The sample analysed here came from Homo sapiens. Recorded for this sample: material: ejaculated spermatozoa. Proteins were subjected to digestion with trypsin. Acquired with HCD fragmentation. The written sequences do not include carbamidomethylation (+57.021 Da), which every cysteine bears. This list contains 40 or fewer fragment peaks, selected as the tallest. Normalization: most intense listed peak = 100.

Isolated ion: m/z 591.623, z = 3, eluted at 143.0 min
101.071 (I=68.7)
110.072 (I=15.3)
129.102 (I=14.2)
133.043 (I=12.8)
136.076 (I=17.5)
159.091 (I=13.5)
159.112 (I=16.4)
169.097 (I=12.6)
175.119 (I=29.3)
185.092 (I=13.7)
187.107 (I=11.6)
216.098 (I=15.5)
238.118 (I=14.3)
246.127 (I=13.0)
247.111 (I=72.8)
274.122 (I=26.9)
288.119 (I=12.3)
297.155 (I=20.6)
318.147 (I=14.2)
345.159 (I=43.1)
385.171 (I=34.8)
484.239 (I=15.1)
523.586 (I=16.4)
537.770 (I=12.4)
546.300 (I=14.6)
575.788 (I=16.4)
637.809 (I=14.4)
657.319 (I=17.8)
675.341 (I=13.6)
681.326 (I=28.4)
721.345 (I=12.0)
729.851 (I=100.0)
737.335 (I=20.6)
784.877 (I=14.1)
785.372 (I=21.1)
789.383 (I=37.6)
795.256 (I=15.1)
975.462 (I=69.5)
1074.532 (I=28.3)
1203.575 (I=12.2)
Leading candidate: VSQPSAEVWNENKER - 99%
Modifications: none | Elemental formula: C75H117N23O27 | Share of listed intensity explained: 66% | Bonds covered: 11 of 14 | Source protein: Golgi-associated RAB2 interactor protein 3 (GARIN3, Q8TC56) | Protein positions: 417-431 | Neutral mass: 1771.847 Da | Order not shown by the fragments: V1-S2, N12-E14
Ion assignments: y1+ at 175.12, y4+ at 546.30, y5+ at 675.34, y6+ at 789.38, y7+ at 975.46, y8+ at 1074.53, y8++ at 537.77, y9+ at 1203.58, y10++ at 637.81, y11++ at 681.33, y12++ at 729.85, b2+ at 187.11, y12-NH3++ at 721.35, y13-H2O++ at 784.88, y13-NH3++ at 785.37, b2-H2O+ at 169.10, b3-H2O+ at 297.16, a2+ at 159.11, internal-PS at 185.09, internal-SQ at 216.10, internal-SAE at 288.12, internal-PSAE at 385.17, internal-PSAEV at 484.24, Q immonium at 101.07, W immonium at 159.09